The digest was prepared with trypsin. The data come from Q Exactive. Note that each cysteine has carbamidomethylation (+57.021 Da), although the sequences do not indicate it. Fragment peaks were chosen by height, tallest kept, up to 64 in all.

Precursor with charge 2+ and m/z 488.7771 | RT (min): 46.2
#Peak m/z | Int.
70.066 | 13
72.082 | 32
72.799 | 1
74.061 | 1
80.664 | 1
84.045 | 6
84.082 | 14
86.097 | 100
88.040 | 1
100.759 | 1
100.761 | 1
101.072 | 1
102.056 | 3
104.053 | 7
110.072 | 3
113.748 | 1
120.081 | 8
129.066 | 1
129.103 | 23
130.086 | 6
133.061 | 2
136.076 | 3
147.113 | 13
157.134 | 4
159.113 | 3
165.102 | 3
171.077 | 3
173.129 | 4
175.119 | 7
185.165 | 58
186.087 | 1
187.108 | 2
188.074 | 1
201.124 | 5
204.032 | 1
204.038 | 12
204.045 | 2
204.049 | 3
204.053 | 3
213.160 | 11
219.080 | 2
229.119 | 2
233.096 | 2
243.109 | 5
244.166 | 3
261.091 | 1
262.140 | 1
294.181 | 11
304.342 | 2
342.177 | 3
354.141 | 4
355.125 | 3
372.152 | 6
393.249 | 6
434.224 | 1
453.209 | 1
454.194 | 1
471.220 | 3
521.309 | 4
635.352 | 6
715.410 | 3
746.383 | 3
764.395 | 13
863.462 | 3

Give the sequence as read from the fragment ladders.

Precursor neutral mass is 975.540 Da (m/z 488.7771, charge state 2+).

y ions: C-terminus first, starting mass water plus a proton (19.018):
y1 147.113: +128.095 = K
y2 294.181: +147.068 = F
y3 393.249: +99.068 = V
y ion 521.309: +128.060 = a gap (could be Q, or A + G, in either order)
y ion 635.352: +114.043 = N
y ion 764.395: +129.043 = E
y ion 863.462: +99.067 = V
Delta (MH+ - last y): 113.08 = L/I

What the steps support is LVEN{128.060}VFK; they leave the rest open. L = Leu or Ile.

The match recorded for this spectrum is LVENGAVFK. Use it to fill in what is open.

The gap of 128.060 is GA, calculated 128.059.
Peptide mass: 975.539 Da (calculated).

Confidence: secure, 99%
Assignments:
- 86.097: Imm-L/I
- 185.165: a2
- 72.082: Imm-V
- 129.103: y1-H2O
- 84.082: Imm-K-NH3
- 764.395: y7
- 147.113: y1
- 294.181: y2
- 213.160: b2
- 120.081: Imm-F
- 84.045: Imm-E-H2O
- 635.352: y6
- 130.086: y1-NH3
- 393.249: y3
- 372.152: internal ENGA
- 201.124: internal VE-CO
- 243.109: internal NGA
- 521.309: y5
- 863.462: y8
- 342.177: internal NGAV
- 102.056: Imm-E
- 746.383: y7-H2O
- 229.119: internal VE
- 129.066: internal GA
- 101.072: internal GA-CO